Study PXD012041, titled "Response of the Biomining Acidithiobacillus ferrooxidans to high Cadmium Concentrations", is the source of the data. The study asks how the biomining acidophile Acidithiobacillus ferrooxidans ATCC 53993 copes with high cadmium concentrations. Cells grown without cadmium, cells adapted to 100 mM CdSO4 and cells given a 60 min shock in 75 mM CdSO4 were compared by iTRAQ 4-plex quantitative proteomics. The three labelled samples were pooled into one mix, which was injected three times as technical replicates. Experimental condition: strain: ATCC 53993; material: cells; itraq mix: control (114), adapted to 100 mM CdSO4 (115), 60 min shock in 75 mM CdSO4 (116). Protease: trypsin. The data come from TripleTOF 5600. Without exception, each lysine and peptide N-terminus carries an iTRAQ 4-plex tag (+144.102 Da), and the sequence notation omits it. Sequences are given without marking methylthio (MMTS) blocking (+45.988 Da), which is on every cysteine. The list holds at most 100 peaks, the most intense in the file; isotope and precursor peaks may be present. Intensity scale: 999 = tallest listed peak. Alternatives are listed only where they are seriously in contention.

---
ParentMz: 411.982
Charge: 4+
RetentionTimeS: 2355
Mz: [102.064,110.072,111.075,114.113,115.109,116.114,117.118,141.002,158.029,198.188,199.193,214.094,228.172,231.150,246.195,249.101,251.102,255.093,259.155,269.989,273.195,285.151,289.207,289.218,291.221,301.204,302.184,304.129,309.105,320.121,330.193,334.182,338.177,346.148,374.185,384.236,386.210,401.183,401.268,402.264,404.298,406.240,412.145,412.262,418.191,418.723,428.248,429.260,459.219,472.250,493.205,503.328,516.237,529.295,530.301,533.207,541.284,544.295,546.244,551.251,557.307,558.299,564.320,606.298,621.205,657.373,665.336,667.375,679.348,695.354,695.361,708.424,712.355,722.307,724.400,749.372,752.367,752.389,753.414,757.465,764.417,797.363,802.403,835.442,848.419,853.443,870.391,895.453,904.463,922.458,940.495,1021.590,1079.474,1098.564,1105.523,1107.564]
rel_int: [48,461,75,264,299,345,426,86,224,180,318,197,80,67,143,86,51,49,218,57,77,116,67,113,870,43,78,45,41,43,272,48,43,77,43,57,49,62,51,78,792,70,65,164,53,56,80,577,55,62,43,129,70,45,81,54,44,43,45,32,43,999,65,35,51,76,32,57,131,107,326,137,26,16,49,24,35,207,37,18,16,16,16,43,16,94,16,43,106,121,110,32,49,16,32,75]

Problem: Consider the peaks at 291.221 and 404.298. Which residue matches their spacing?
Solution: A difference of 113.077 is observed; it matches leucine or isoleucine (L/I), residue mass 113.084.

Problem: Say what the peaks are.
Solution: [(291.22, "y1"), (404.30, "y2"), (259.16, "b1"), (330.19, "b2"), (429.26, "b3"), (558.30, "b4"), (695.36, "b5"), (752.39, "b6"), (853.44, "b7"), (541.28, "b4-NH3"), (922.46, "b8-H2O"), (401.27, "a3"), (110.07, "Imm-H"), (114.11, "reporter"), (115.11, "reporter"), (116.11, "reporter"), (117.12, "reporter"), (111.08, "Imm-H M+1")]

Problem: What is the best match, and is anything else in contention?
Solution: NAVEHGTSTTVLK
Est. probability: 99%

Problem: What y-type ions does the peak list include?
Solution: y1 and y2.

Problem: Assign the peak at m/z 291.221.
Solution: m/z 291.221, ion y1, the last residue (K), charge 1+.